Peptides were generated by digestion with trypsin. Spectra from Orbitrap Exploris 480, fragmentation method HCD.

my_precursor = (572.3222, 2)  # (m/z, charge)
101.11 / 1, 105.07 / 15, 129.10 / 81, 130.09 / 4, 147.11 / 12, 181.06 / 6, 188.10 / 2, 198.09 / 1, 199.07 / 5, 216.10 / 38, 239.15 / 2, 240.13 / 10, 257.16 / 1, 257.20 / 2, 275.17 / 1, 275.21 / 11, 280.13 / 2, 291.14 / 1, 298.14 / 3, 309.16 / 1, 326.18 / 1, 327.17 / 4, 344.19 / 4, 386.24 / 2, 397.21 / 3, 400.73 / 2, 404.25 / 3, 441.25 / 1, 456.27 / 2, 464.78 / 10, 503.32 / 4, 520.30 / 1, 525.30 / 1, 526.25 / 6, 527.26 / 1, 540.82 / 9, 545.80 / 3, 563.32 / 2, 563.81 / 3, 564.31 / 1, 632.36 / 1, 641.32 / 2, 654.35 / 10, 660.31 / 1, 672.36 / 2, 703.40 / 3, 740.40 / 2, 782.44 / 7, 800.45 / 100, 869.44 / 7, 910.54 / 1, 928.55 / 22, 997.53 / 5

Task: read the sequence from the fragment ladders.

The 2+ precursor at m/z 572.3222 corresponds to a neutral mass of 1142.630 Da.

y ions in order from the C-terminus, measured from water plus a proton (19.018):
y1 147.11: +128.09 = K
y2 275.21: +128.10 = K
y3 404.25: +129.04 = E
y4 503.32: +99.07 = V
y5 632.36: +129.04 = E
y6 703.40: +71.04 = A
y7 800.45: +97.05 = P
y8 928.55: +128.10 = K
Final y -> MH+: 215.09 = a gap that may be N + T, or Q + S (this step gives no order)

b ladder (N-terminus first), start = proton (1.007):
b2 216.10: +215.09 = a gap that may be N + T, or Q + S (this step gives no order)
b3 344.19: +128.09 = K
b4 441.25: +97.06 = P
b6 641.32: +200.07 = a gap that may be A + E (this step gives no order)
b7 740.40: +99.08 = V
b8 869.44: +129.04 = E
b9 997.53: +128.09 = K
Last b ion to whole peptide (MH+, less water): 128.10 = K

The steps fix [gap 215.09]KPAEVEKK, where a mass stands for residues that they leave open.

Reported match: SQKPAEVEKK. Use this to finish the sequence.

SQ weighs 215.091, for the gap of 215.09.
The peptide's calculated mass is 1142.630 Da.

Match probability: 99%
Annotation: 101.11 is imm. K; 129.10 is y1-H2O; 130.09 is y1-NH3; 147.11 is y1; 188.10 is a2; 198.09 is b2-H2O; 199.07 is b2-NH3; 216.10 is b2; 257.16 is QK internal; 257.20 is y2-H2O; 275.21 is y2; 280.13 is PAE-H2O internal; 298.14 is PAE internal; 326.18 is b3-H2O; 327.17 is b3-NH3; 344.19 is b3; 386.24 is y3-H2O; 397.21 is PAEV internal; 400.73 is y7^2; 404.25 is y3; 441.25 is b4; 456.27 is y8-NH3^2; 464.78 is y8^2; 503.32 is y4; 520.30 is y9-NH3^2; 526.25 is PAEVE internal; 563.32 is precursor-H2O^2; 563.81 is precursor-NH3^2; 632.36 is y5; 641.32 is b6; 654.35 is PAEVEK internal; 703.40 is y6; 740.40 is b7; 782.44 is y7-H2O; 800.45 is y7; 869.44 is b8; 910.54 is y8-H2O; 928.55 is y8; 997.53 is b9